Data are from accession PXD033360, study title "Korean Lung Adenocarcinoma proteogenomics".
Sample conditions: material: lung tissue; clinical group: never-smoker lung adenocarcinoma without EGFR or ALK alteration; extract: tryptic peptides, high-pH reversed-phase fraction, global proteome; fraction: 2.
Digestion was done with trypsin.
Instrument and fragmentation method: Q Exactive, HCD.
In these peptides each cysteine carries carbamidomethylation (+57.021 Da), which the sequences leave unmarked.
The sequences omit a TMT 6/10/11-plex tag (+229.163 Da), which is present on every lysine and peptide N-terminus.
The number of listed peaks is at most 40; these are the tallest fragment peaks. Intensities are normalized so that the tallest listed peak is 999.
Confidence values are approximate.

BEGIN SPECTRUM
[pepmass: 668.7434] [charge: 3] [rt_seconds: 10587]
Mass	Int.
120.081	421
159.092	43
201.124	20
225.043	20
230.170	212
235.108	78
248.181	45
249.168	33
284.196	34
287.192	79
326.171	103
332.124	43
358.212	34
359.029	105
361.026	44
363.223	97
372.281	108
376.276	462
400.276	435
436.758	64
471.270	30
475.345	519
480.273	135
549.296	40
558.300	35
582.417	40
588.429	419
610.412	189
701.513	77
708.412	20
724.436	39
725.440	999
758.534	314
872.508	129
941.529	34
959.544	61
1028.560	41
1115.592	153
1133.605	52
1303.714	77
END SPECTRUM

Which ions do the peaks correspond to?
376.28,y1 +K
475.35,y2 +V
588.43,y3 +I
701.51,y4 +I
758.53,y5 +G
287.19,b1 +G
400.28,b2 +I
610.41,b4 +PL
725.44,b5 +D
872.51,b6 +F
959.54,b7 +S
1133.61,b9 +SS
1303.71,b11 +LG
941.53,b7-H2O
1028.56,b8-H2O
1115.59,b9-H2O
372.28,a2
582.42,a4
201.12,int. SL
235.11,int. FS
284.20,int. LGI
326.17,int. PLD
120.08,Imm-F
230.17,tag ion

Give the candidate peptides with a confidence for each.
GIPLDFSSSLGIIVK - very high, 99%

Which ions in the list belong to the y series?
y1, y2, y3, y4 and y5.

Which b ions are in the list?
b1, b2, b4, b5, b6, b7, b9 and b11.

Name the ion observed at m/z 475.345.
m/z 475.345 corresponds to y2, i.e. the last 2 residues (VK), charge 1+.